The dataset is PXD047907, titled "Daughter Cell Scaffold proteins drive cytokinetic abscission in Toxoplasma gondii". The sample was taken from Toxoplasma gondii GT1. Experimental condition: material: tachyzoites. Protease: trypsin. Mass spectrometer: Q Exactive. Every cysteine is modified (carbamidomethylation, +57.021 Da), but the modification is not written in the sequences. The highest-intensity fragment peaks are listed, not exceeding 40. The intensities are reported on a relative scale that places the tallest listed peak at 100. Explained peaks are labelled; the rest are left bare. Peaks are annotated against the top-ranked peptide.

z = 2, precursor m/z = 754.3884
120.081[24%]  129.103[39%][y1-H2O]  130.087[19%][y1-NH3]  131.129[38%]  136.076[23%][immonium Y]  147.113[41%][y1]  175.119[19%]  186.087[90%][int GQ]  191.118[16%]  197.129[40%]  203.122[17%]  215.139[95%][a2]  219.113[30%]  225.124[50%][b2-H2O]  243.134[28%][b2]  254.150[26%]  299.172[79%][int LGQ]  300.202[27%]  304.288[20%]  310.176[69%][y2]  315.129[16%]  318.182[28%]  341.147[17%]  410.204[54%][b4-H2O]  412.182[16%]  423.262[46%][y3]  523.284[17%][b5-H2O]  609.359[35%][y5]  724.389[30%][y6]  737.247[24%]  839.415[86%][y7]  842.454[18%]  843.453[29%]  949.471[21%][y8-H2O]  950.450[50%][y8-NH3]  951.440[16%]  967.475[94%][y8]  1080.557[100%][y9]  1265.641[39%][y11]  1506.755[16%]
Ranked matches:
#1 ELGQLQDDSVLYK (0.99)
PTMs: none
Precursor mass error: +3.8 ppm
Matched intensity: 72%
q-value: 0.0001
Protein: Putative prefoldin subunit 6 (TGGT1_248370, A0A125YIJ0)
Residues the ladder does not order: E1-L2, G3-Q4, S9-V10